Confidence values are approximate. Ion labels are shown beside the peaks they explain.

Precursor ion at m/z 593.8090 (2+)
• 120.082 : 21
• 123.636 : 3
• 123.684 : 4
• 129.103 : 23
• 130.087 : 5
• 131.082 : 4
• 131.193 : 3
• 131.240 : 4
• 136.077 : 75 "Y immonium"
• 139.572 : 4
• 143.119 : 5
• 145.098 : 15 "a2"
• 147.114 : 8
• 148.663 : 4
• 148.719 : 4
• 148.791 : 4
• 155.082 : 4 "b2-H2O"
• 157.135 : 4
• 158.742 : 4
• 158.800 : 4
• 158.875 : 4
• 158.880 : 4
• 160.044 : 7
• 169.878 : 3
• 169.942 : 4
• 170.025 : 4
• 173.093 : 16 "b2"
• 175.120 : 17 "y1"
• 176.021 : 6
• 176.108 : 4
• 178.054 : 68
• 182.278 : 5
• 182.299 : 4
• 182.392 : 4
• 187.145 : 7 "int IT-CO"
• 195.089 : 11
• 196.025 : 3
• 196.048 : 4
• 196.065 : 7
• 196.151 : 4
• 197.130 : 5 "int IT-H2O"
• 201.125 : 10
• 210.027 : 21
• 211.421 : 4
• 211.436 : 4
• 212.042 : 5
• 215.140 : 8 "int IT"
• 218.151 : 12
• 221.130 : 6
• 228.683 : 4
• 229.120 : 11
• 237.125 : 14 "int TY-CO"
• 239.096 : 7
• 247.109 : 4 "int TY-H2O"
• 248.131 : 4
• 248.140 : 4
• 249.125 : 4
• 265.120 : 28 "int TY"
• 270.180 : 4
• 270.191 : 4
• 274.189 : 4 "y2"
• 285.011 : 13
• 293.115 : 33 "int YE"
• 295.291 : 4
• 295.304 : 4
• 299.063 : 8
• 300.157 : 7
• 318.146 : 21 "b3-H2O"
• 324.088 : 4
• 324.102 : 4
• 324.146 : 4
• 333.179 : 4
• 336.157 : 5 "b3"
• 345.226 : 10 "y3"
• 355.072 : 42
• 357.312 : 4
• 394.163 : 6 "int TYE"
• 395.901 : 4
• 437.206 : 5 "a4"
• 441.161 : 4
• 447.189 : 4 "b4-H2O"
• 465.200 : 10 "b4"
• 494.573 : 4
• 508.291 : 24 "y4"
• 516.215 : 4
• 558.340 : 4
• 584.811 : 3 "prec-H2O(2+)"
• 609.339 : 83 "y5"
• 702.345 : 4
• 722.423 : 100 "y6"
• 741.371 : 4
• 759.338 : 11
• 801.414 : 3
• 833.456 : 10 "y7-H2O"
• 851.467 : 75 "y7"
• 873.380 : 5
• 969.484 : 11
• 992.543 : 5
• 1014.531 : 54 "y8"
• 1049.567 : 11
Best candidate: ATYEITYAVR, 99%
PTMs: none
Monoisotopic mass: 1185.6030 Da
Backbone bonds with an ion: 8 of 9
Neutral mass: 1185.603 Da

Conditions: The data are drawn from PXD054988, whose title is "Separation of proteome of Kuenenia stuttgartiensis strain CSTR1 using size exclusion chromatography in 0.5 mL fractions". Taxonomy: Candidatus Kuenenia stuttgartensis. Sample details: run type: fraction series; strain: CSTR1; material: cell extract; extract: size exclusion fraction F18 (0.5 mL); fraction: F18. Protein cleavage by trypsin. Instrument: Orbitrap Fusion, HCD.